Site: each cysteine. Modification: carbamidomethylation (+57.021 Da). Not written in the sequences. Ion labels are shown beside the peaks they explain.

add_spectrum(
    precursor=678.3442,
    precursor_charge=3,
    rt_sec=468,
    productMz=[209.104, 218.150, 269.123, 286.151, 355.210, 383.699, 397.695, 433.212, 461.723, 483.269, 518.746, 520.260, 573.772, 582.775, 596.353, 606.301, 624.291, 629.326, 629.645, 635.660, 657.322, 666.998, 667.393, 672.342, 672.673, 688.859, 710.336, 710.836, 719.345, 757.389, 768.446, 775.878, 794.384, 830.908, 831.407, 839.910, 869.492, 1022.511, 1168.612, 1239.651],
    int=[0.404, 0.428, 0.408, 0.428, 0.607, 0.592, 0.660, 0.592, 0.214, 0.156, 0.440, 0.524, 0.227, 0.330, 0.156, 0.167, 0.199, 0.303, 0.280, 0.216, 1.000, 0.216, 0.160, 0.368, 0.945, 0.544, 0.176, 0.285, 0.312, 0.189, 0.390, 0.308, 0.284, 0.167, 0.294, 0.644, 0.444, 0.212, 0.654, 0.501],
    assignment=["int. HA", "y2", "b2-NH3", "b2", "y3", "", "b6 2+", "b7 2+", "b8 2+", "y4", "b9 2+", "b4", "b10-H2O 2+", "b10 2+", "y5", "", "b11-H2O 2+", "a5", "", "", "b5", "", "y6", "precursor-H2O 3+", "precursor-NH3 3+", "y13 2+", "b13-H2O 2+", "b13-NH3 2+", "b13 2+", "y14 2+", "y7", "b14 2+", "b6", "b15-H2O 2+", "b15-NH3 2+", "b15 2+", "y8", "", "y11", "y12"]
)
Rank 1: ERPHHHAGNQTTALQHAK, high
Mods: none; Theoretical neutral mass: 2032.0100 Da; Matched intensity: 89%; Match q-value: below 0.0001; Source protein: Nebulin (Neb, A0A571BF58); Organism: Mus musculus; Neutral mass: 2032.011 Da; Residues the ladder does not order: E1-R2, P3-H4, A17-K18

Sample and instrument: The sample is from Mus musculus. The peptides result from digestion with trypsin. Spectra from Q Exactive HF, fragmentation method HCD.